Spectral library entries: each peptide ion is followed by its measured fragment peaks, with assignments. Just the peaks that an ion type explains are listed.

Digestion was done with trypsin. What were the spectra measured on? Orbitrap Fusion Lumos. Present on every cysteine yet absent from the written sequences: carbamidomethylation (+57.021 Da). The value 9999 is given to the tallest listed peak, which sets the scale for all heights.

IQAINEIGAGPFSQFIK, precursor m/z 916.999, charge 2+
```text
120.080   422 "F immonium"
129.102   517 "y(1)-18"
147.112   801 "y(1)"
157.134   688 "internal AI-28"
172.107   372 "internal QA-28"
185.128   506 "internal AI"
200.102   1302 "internal QA"
214.155   395 "a(2)"
216.097   988 "internal SQ"
225.122   1043 "b(2)-17"
226.082   591 "internal NE-18"
228.133   399 "internal IN"
242.149   7612 "b(2)"
244.092   2219 "internal NE"
260.197   526 "y(2)"
296.160   460 "b(3)-17"
299.169   624 "internal AIN"
302.150   475 "internal GPF"
313.187   9999 "b(3)"
357.175   2224 "internal INE"
363.166   779 "internal FSQ"
407.265   739 "y(3)"
428.214   1226 "internal AINE"
460.219   616 "internal PFSQ"
523.287   572 "b(5)-17"
535.323   843 "y(4)"
622.355   2174 "y(5)"
652.331   829 "b(6)-17"
669.356   1523 "b(6)"
866.474   2395 "y(7)"
906.466   422 "y(8)-17"
923.497   4841 "y(8)"
994.529   801 "y(9)"
1051.551   9228 "y(10)"
1164.635   3606 "y(11)"
1407.722   968 "y(13)"
```
Reliability: 99%

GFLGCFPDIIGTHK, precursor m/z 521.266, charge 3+
```text
110.071   211 "H immonium"
120.081   3982 "F immonium"
129.102   176 "y(1)-18"
133.043   687 "C(cam) immonium"
147.112   228 "y(1)"
171.112   220 "internal LG"
177.102   5331 "a(2)"
190.064   350 "internal GC-28"
205.097   1557 "b(2)"
213.087   545 "internal PD"
218.059   1993 "internal GC"
239.113   107 "internal TH"
266.160   336 "y(2)-18"
280.111   1191 "internal CF-28"
284.172   726 "y(2)"
296.135   183 "internal GTH"
308.105   249 "internal CF"
318.180   265 "b(3)"
326.170   389 "internal PDI"
331.143   1545 "internal LGC"
360.155   171 "internal FPD"
365.127   393 "internal GCF"
375.204   116 "b(4)"
385.218   231 "y(3)"
409.221   125 "internal IGTH"
424.230   444 "y(4)-18"
442.240   1920 "y(4)"
478.211   232 "internal FLGC"
537.313   194 "y(5)-18"
555.324   1564 "y(5)"
668.406   994 "y(6)"
783.435   1020 "y(7)"
862.478   795 "y(8)-18"
880.487   9999 "y(8)"
1009.545   322 "y(9)-18"
1027.557   2990 "y(9)"
1187.590   189 "y(10)"
1244.601   613 "y(11)"
1357.694   154 "y(12)"
```
Reliability: 99%

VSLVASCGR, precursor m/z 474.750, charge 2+
```text
159.113   1198 "a(2)"
171.112   320 "internal VA"
173.128   744 "internal SL-28"
175.118   2524 "y(1)"
185.164   1252 "internal LV-28"
187.108   1230 "b(2)"
201.123   1137 "internal SL"
213.160   549 "internal LV"
282.180   2885 "b(3)-18"
300.194   464 "b(3)"
462.177   474 "y(4)-17"
479.200   2369 "y(4)"
550.238   9999 "y(5)"
649.309   7568 "y(6)"
762.392   3037 "y(7)"
849.426   3269 "y(8)"
```
Reliability: 99%

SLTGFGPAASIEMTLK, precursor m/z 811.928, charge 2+
```text
120.081   3737 "F immonium"
129.102   1413 "y(1)-18"
130.085   478 "y(1)-17"
147.112   1120 "y(1)"
155.081   651 "internal GP"
159.076   816 "internal TG"
169.097   1094 "internal PA"
173.128   7250 "a(2)"
201.123   3884 "b(2)"
215.139   660 "internal LT"
226.119   734 "internal GPA"
240.134   878 "internal PAA"
260.197   671 "y(2)"
284.158   504 "b(3)-18"
297.157   784 "internal GPAA"
302.172   722 "b(3)"
306.143   627 "internal TGF"
341.181   2003 "b(4)-18"
359.193   748 "b(4)"
361.243   750 "y(3)"
492.284   1592 "y(4)"
545.267   814 "b(6)-18"
559.292   494 "y(11)^2"
569.295   490 "internal PAASIE"
621.324   2590 "y(5)"
734.415   1056 "y(6)"
821.438   4763 "y(7)"
892.480   4011 "y(8)"
963.514   891 "y(9)"
1060.571   9228 "y(10)"
1117.587   9999 "y(11)"
1264.640   1399 "y(12)"
1321.682   2031 "y(13)"
1422.715   573 "y(14)"
```
Reliability: 99%